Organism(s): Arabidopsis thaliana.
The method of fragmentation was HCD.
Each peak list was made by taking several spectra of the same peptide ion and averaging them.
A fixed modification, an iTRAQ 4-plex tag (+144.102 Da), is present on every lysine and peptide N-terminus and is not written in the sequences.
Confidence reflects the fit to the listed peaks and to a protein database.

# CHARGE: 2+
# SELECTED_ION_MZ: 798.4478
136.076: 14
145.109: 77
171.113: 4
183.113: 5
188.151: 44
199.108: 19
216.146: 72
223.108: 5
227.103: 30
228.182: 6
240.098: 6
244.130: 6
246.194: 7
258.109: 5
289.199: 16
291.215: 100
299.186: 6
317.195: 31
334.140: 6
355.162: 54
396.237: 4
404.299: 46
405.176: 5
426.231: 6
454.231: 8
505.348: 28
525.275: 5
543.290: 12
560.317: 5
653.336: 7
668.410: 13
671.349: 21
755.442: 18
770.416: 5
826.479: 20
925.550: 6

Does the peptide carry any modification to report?
No modification to report.

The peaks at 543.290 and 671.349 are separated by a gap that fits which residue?
The spacing comes out at 128.059. That corresponds to glutamine (Q), residue mass 128.059.

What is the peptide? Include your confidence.
ATPEQVASYTLK (0.99)

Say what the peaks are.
{"immonium Y": 136.08, "cleaved tag": 145.11, "int. VA": 171.11, "a1": 188.15, "int. TP": 199.11, "b1": 216.15, "int. PE": 227.10, "int. EQ-H2O": 240.10, "int. EQ": 258.11, "a2": 289.20, "y1": 291.22, "b2-H2O": 299.19, "b2": 317.20, "int. PEQ": 355.16, "b3-H2O": 396.24, "y2": 404.30, "int. PEQV": 454.23, "y3": 505.35, "b4-H2O": 525.28, "b4": 543.29, "b5-H2O": 653.34, "y4": 668.41, "b5": 671.35, "y5": 755.44, "b6": 770.42, "y6": 826.48, "y7": 925.55}